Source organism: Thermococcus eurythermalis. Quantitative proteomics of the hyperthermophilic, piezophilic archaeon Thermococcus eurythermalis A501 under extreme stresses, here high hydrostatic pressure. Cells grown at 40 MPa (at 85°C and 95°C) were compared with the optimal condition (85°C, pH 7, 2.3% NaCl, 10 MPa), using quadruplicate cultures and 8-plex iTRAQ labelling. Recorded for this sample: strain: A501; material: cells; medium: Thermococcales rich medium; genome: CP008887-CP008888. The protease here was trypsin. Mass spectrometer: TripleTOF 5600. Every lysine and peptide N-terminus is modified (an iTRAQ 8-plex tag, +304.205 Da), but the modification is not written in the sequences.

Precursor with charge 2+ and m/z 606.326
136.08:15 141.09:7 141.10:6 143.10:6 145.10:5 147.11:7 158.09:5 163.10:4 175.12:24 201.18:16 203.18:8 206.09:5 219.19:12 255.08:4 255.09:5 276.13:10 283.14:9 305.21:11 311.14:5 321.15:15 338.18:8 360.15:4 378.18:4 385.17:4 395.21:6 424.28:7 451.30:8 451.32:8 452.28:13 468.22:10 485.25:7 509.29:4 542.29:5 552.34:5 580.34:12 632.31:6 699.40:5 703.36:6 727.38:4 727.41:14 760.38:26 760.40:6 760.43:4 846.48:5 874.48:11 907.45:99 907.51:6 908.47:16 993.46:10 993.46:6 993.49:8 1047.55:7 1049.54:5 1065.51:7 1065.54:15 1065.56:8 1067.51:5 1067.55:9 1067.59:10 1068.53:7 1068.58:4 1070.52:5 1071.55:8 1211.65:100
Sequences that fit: {"FGAFFYR": 0.99}
Modified residues: only the fixed ones
Explained intensity: 43%
Bonds covered: 6 of 6
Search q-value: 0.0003
Protein's organism: Thermococcus eurythermalis
Order not fixed by the main ion series: none
Fragment assignments:
- 136.08: Y immonium
- 158.09: y1-NH3
- 175.12: y1
- 276.13: GAF internal
- 305.21: whole tag
- 321.15: y2-NH3
- 338.18: y2
- 424.28: a1
- 452.28: b1
- 468.22: y3-NH3
- 485.25: y3
- 552.34: a3
- 580.34: b3
- 703.36: y5
- 727.41: b4
- 760.38: y6
- 846.48: a5
- 874.48: b5
- 1211.65: parent